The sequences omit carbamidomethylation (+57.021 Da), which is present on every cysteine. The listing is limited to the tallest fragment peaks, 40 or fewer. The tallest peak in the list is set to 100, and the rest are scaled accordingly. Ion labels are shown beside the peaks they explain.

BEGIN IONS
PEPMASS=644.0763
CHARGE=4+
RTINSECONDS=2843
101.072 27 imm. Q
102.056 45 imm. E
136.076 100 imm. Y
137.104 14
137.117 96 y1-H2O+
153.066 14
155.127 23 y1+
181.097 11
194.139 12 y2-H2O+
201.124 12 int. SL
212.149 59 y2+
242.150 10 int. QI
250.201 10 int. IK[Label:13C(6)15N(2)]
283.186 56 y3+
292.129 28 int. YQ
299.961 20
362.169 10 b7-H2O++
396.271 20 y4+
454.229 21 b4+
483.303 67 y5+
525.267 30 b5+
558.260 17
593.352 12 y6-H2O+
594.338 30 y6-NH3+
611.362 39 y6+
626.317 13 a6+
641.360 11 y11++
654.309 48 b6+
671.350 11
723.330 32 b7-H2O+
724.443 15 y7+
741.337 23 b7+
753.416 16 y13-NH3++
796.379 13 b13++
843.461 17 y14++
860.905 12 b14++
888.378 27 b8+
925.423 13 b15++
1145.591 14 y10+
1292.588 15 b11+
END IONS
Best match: SR[Label:13C(6)15N(4)]AEAESM[Oxidation]YQIK[Label:13C(6)15N(2)]YEELQSLAGK[Label:13C(6)15N(2)] - confident, 99%
Modifications: a heavy SILAC label on R2, oxidation on M8, a heavy SILAC label on K12 and a heavy SILAC label on K22
Elemental formula: C91[13C]18H175N21[15N]8O39S
Backbone bonds with an ion: 16 of 21
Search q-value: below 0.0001
From protein: Keratin, type II cytoskeletal 8 (KRT8, P05787)
Location: 274-295
Order not fixed by the main ion series: S1-E4, Y9-I11

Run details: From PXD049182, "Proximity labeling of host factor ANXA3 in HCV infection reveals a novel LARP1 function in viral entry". Sample conditions: organism: Homo sapiens; hepatitis C virus; strain: Huh7.5; material: cell lysate streptavidin pull-down; extract: biotinylated proteins, streptavidin enrichment, in-gel trypsin digest. The digestion used trypsin. Instrument: Q Exactive; fragmentation: HCD.